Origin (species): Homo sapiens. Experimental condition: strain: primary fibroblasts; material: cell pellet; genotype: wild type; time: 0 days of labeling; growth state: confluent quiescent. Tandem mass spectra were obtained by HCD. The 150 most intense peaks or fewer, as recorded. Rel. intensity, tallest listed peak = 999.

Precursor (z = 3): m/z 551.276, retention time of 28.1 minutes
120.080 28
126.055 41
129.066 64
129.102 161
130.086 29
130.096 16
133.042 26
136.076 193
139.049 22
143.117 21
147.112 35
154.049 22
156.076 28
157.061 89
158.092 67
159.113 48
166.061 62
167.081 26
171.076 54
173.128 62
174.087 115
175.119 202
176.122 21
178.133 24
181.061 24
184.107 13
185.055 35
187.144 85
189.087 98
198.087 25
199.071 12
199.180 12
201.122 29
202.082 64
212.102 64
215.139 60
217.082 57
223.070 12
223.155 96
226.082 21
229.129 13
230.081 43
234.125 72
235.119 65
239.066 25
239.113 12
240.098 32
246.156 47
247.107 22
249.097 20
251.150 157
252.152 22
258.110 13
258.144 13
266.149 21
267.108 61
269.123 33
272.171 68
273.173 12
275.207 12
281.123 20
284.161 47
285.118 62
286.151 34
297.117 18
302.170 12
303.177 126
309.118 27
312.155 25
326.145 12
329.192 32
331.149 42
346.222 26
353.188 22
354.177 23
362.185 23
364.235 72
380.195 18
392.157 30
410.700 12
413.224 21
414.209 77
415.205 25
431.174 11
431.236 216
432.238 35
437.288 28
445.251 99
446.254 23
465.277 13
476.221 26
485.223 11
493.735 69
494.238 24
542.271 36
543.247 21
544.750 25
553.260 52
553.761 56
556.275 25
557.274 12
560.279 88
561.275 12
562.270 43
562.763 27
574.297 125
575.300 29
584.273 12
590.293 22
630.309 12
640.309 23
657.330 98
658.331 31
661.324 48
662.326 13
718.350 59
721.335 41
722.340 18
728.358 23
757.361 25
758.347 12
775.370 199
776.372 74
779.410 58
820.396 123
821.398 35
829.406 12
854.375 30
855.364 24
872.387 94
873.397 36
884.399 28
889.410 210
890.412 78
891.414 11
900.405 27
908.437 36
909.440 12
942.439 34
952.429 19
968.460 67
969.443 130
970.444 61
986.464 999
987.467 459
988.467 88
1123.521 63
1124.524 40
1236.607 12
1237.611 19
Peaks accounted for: y1 at 175.119, y2 at 246.156, y3 at 303.177, y4 at 431.236, y5 at 560.279, y6 at 661.324, y7 at 718.350, y8 at 775.370, y9 at 889.410, y10 at 986.464, y10^2 at 493.735, y11 at 1123.521, y11^2 at 562.270, y12 at 1236.607, b2 at 202.082, y1-NH3 at 158.092, y2-NH3 at 229.129, y3-NH3 at 286.151, y4-H2O at 413.224, y4-NH3 at 414.209, y5-H2O at 542.271, y5-NH3 at 543.247, y8-H2O at 757.361, y8-NH3 at 758.347, y9-NH3 at 872.387, y10-H2O at 968.460, y10-NH3 at 969.443, y10-NH3^2 at 485.223, y11-H2O^2 at 553.260, b2-NH3 at 185.055, b3-H2O at 285.118, a2 at 174.087, internal GA at 129.066, internal ST-H2O at 171.076, internal PN-CO at 184.107, internal TI-CO at 187.144, internal ST at 189.087, internal PN at 212.102, internal TI at 215.139, internal LH-CO at 223.155, internal HP at 235.119, internal EQ-H2O at 240.098, internal LH at 251.150, internal EQ at 258.110, internal PNG at 269.123, internal STI-H2O at 284.161, internal STI at 302.170, internal PNGG at 326.145, internal ILH at 364.235, y1 isotope at 176.122, internal LH isotope at 252.152, y4 isotope at 432.238, y10^2 isotope at 494.238, y11-H2O^2 isotope at 553.761, y6 isotope at 662.326, y8 isotope at 776.372, y9-NH3 isotope at 873.397, y9 isotope at 890.412, y9 2nd isotope at 891.414, y10-NH3 isotope at 970.444, y10 isotope at 987.467, y10 2nd isotope at 988.467, y11 isotope at 1124.524
Best match: NSTILHPNGGTEQGAR (confidence 0.99)
Formula: C67H110N24O25
Share of listed intensity explained: 64%
Bond coverage: 13 of 15
Organism: Homo sapiens